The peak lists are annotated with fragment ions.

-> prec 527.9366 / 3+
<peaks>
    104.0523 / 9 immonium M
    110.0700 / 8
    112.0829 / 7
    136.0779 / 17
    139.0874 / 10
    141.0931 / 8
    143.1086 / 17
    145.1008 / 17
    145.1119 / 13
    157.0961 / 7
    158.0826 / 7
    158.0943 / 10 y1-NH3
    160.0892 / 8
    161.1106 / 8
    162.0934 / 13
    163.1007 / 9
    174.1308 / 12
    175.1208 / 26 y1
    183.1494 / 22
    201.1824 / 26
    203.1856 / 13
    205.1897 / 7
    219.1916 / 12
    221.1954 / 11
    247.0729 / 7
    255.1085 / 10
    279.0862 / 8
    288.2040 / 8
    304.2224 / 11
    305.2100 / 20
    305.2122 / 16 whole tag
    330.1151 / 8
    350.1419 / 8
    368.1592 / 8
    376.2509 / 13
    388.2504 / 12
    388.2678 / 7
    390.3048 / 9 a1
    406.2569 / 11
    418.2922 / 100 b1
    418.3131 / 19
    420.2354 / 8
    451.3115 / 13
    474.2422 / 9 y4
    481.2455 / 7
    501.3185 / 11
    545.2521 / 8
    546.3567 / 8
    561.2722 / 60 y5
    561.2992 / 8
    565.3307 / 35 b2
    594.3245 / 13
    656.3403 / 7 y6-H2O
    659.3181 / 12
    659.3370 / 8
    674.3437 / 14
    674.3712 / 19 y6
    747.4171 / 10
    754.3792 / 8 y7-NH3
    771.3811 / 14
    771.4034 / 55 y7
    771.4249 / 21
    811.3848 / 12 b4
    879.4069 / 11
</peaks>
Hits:
- [+304.2054]-LM[+15.9949]MDPLSGQNR: 98%
Modified residues: an iTRAQ 8-plex tag on the N-terminus and oxidation on M2 | Chemical formula: C58[13C]7H112N19[15N]O21S2 | Calculated mass: 1580.7958 Da | Precursor error: -4.9 ppm | Source protein: RRM domain-containing protein (HNRNPR, A0ABI8A0B9) | Location: 203-213 | Organism: Felis catus | Residues the ladder does not order: M3-D4, G8-N10

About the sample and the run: The sample comes from Felis catus. Sample conditions: time: 7 days post-infection. Enzymatic digestion was performed using trypsin. The measurements were made on TripleTOF 5600.